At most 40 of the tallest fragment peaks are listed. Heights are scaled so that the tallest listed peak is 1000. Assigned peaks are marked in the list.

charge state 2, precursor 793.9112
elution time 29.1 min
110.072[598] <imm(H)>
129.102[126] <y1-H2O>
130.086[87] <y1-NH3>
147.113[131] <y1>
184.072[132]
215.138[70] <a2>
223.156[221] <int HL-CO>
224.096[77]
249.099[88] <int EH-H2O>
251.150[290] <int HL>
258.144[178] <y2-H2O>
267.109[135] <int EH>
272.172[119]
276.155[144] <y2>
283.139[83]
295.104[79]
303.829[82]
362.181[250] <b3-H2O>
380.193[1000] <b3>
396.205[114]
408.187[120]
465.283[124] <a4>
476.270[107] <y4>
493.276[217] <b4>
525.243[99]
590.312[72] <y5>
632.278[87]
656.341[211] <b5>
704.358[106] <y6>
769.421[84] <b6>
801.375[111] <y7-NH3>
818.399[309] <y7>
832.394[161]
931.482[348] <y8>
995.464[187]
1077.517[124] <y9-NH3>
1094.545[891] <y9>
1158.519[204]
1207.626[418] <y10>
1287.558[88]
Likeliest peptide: LEHLYLNNNSIEK
Posterior probability: 99%
PTMs: none
Chemical formula: C70H111N19O23
Calculated monoisotopic mass: 1585.8100 Da
Intensity explained: 80%
Cleavages seen: 9 of 12
Protein: Prolargin (Prelp, Q9JK53)
Residues whose order the peaks leave open: L1-H3, S10-I11

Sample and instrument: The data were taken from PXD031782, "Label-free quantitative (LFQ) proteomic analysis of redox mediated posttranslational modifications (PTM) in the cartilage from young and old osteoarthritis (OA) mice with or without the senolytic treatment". Sample: Mus musculus. Proteins were cut into peptides with trypsin. Which instrument? Q Exactive HF.